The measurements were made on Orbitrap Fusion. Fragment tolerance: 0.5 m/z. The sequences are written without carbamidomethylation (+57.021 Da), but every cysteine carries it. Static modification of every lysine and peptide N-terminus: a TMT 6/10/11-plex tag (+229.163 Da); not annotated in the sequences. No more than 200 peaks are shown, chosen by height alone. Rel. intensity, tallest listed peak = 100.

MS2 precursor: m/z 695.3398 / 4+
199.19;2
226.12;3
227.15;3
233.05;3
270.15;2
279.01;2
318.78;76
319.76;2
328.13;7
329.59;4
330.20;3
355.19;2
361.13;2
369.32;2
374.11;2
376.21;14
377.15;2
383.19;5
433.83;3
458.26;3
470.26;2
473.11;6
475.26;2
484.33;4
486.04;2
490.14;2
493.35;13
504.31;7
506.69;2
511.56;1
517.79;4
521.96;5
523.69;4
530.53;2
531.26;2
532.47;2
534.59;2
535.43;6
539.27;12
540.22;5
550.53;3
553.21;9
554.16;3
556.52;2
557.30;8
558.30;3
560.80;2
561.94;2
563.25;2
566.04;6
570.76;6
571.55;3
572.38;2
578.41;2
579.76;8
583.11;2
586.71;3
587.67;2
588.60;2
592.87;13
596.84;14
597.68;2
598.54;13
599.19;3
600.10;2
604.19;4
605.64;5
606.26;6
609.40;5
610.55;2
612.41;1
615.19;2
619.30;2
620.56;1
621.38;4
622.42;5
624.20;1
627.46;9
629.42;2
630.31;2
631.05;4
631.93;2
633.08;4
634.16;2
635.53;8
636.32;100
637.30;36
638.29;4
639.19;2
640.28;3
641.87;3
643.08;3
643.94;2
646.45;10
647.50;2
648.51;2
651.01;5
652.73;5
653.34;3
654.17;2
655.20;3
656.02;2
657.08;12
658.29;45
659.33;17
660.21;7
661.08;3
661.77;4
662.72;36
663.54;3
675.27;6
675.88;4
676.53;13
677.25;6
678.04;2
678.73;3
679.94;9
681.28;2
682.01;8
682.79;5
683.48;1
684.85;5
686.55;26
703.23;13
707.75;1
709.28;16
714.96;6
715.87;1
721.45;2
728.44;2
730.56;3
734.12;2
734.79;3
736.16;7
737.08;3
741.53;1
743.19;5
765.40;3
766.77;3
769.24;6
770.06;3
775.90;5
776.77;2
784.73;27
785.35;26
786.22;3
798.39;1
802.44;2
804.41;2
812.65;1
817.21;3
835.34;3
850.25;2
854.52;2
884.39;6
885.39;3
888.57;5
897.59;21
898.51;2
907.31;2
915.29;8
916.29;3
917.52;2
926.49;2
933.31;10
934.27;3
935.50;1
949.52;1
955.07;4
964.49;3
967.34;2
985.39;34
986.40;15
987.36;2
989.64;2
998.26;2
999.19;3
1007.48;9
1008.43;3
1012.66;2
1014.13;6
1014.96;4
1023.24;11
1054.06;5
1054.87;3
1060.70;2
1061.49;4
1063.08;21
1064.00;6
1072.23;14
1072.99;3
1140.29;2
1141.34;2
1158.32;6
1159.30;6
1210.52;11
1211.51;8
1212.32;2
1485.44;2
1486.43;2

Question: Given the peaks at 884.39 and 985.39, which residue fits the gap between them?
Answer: The step is 101.00; threonine (T) has residue mass 101.05 and matches it.

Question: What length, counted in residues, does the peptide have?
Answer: Its length is 23 residues.

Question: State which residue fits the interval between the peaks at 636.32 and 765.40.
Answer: They sit 129.08 apart, and that matches glutamate (E) (residue mass 129.04).

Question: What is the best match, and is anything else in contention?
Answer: GQAATPETPQPS(ph)PPGGSGSEPYK [90%]

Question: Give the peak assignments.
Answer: 376.21 y1 +K | 539.27 y2 +Y | 636.32 y3 +P | 318.78 y3 2+ | 765.40 y4 +E | 784.73 y13 2+ | 897.59 y15 2+ +PQ | 557.30 b4 | 658.29 b5 +T | 884.39 b7 +PE | 985.39 b8 +T | 493.35 b8 2+ | 1210.52 b10 +PQ | 1007.48 b19 2+ | 1072.23 b20 2+ +E | 640.28 b5-H2O | 1023.24 b20-H3PO4 2+ | 1063.08 b20-H2O 2+ | 458.26 a3 | 377.15 y1 M+1 | 558.30 b4 M+1 | 637.30 y3 M+1 | 659.33 b5 M+1 | 885.39 b7 M+1 | 986.40 b8 M+1 | 1211.51 b10 M+1

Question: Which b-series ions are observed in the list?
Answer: b4, b5, b7, b8, b10, b19 and b20.

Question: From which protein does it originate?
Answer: Hepatocyte nuclear factor 4-alpha (HNF4A, P41235), residues 425 to 447.

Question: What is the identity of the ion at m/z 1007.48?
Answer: You are looking at b19 2+ at m/z 1007.48, which corresponds to the first 19 residues (GQAATPETPQPSPPGGSGS), charge 2+.